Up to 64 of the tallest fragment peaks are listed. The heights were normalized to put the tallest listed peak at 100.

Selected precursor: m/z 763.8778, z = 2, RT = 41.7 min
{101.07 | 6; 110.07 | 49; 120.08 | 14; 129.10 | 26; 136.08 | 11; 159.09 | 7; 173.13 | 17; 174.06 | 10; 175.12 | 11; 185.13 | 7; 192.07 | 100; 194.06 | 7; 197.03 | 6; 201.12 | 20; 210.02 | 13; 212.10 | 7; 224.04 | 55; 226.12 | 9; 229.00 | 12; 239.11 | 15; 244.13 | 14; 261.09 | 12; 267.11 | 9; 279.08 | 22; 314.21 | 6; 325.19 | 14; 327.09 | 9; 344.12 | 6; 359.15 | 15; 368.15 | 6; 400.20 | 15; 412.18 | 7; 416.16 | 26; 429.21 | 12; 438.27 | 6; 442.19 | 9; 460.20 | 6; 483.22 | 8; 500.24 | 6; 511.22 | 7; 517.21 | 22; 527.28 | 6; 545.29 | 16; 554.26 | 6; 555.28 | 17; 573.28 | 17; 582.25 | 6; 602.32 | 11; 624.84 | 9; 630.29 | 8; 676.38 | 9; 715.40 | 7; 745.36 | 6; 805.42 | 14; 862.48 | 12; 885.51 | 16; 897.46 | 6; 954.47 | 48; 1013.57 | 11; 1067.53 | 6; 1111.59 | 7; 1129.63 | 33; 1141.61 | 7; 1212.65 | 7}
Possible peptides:
* KDDTIPNIITHEM [99%]
Mods: none | Calculated monoisotopic mass: 1525.7446 Da | Explained intensity: 36% | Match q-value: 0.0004
Peak assignments:
416.16: y3
517.21: y4
630.29: y5
429.21: y7++
954.47: y8
244.13: b2
359.15: b3
460.20: b4
573.28: b5
897.46: b8
1111.59: b10
261.09: y2-H2O
226.12: b2-H2O
442.19: b4-H2O
555.28: b5-H2O
545.29: a5
325.19: IPN internal
368.15: THE internal
438.27: IPNI internal
676.38: PNIITH internal
110.07: Imm-H
Looks chimeric with: TVLAQQGLIANELR (2+), giving y1 175.12, b2 201.12, b3 314.21, y5 602.32, y8 885.51, y9 1013.57

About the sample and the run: The proteins had been digested by trypsin. The instrument in this experiment was Q Exactive HF.